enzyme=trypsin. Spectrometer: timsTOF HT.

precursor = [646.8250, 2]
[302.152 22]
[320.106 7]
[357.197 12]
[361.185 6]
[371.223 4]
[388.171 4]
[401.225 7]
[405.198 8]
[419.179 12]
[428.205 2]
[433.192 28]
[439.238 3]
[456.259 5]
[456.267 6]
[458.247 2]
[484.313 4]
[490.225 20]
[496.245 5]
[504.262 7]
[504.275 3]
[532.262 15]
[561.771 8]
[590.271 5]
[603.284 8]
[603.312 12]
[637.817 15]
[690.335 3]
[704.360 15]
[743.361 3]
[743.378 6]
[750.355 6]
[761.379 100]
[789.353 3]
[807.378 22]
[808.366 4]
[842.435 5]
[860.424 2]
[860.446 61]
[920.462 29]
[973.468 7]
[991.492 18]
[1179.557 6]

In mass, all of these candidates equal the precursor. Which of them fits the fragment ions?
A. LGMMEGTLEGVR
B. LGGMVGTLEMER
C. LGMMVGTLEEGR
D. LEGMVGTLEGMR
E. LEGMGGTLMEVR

C, peptide LGMMVGTLEEGR. Ion matches (b and y): 8 for A, 4 for B, 15 for C, 2 for D and 2 for E.

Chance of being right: 99%
What each peak is:
* 361.19 = y3
* 490.23 = y4
* 603.31 = y5
* 704.36 = y6
* 761.38 = y7
* 860.45 = y8
* 991.49 = y9
* 496.25 = y9^2+
* 561.77 = y10^2+
* 1179.56 = y11
* 590.27 = y11^2+
* 302.15 = b3
* 433.19 = b4
* 532.26 = b5
* 690.34 = b7
* 743.36 = y7-H2O
* 842.44 = y8-H2O
* 973.47 = y9-H2O
* 405.20 = a4
* 637.82 = precursor-H2O^2+
* 419.18 = int GMMV